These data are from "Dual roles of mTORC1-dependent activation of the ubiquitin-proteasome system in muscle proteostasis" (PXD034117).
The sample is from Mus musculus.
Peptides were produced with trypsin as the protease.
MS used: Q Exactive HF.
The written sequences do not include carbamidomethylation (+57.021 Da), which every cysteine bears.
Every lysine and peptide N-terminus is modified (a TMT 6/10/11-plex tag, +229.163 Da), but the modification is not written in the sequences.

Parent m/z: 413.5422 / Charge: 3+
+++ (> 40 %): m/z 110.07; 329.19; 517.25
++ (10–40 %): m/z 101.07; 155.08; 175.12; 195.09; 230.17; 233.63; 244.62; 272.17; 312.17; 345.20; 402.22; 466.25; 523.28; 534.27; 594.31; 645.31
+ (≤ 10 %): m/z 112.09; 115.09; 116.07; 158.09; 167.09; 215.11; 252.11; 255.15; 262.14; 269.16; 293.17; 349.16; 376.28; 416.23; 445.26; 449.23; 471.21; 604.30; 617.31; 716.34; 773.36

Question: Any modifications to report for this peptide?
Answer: No.

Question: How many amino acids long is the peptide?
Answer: The peptide is 10 residues long.

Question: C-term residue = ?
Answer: It is arginine (R).

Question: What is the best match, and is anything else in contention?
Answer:
* DGDQAGHGPR [99%]

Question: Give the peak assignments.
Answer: b3 = 517.25, Imm-H = 110.07, y3 = 329.19, y5 = 523.28, y1 = 175.12, b4 = 645.31, y4^2 = 233.63, b2 = 402.22, int GH = 195.09, y4 = 466.25, intact tag = 230.17, b1 = 345.20, Imm-Q = 101.07, y6 = 594.31, y3-NH3 = 312.17, y2 = 272.17, int GP = 155.08, a4 = 617.31, int GH-CO = 167.09, y1-NH3 = 158.09, int GHGP = 349.16, Imm-R-NH3 = 112.09, y2-NH3 = 255.15, b5 = 716.34, b6 = 773.36, int GHG = 252.11, y5^2 = 262.14, y4-NH3 = 449.23